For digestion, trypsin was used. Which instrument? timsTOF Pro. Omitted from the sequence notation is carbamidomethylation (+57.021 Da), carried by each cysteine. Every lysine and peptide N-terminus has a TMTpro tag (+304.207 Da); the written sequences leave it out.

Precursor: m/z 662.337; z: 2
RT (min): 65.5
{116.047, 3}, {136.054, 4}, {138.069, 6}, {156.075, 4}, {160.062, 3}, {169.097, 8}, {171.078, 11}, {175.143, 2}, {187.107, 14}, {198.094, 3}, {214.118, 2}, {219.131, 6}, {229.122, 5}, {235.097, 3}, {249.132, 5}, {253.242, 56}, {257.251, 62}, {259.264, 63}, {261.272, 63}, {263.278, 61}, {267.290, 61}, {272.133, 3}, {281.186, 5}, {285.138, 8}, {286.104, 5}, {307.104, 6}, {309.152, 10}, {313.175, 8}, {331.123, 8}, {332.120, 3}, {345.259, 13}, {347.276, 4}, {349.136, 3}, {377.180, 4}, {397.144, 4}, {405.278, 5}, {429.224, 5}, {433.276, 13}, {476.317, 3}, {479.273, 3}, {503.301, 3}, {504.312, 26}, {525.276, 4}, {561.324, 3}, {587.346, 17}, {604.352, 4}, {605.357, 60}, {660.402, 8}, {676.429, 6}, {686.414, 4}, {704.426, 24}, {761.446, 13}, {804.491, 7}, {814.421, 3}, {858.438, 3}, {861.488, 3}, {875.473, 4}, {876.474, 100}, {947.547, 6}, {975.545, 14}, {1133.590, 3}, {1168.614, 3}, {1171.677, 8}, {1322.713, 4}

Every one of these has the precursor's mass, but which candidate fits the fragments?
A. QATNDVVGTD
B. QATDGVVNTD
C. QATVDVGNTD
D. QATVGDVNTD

Best fit: D

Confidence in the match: firm
Marked peaks:
235.097  y2
331.123  y3-H2O
349.136  y3
405.278  a1
433.276  b1
476.317  a2
504.312  b2
587.346  b3-H2O
605.357  b3
676.429  a4
686.414  b4-H2O
704.426  b4
761.446  b5
876.474  b6
947.547  a7
975.545  b7